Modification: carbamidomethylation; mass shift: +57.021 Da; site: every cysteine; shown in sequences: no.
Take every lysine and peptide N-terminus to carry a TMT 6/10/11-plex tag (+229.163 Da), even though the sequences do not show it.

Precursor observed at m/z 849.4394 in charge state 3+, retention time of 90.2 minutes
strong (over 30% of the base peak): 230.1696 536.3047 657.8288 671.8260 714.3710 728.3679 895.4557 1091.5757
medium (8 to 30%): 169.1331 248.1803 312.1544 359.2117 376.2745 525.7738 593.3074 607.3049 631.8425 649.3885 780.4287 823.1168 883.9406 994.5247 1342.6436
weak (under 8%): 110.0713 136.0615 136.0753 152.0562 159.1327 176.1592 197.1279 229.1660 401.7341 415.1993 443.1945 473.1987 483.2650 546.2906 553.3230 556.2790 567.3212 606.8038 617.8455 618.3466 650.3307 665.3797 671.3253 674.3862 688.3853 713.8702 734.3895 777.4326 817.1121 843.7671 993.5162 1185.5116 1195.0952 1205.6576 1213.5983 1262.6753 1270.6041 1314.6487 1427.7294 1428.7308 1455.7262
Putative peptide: Y[+79.9663]KYGYEIPVDMLCK
Confidence in the match: 60%
Competing matches: YKY[+79.9663]GYEIPVDMLCK, probability 40%
Protein: Proteasome subunit alpha type-6 (PSMA6, P60900)
Observed mass: 2545.296 Da
Ion assignments under the best match:
y1 +K 376.2745
y2 +C 536.3047
y3 +L 649.3885
y4 +M 780.4287
y5 +D 895.4557
y6 +V 994.5247
y7 +P 1091.5757
y7^2 546.2906
b1 +Y[+79.9663] 473.1987
b3 +KY 993.5162
b4^2 +G 525.7738
b5 +Y 1213.5983
b5^2 607.3049
b6 +E 1342.6436
b6^2 671.8260
b7 +I 1455.7262
b7^2 728.3679
b10^2 +PVD 883.9406
a6 1314.6487
a7 1427.7294
prec-NH3^3 843.7671
int(PV-CO) 169.1331
int(PV) 197.1279
int(PVD) 312.1544
int(PVDM) 443.1945
int(PVDML) 556.2790
imm Y 136.0753
whole tag 230.1696
a7 isotope 1428.7308

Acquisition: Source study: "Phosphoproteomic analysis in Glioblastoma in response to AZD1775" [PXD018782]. The biological source of the sample is Homo sapiens. Digestion protease: trypsin. Fragmentation: HCD.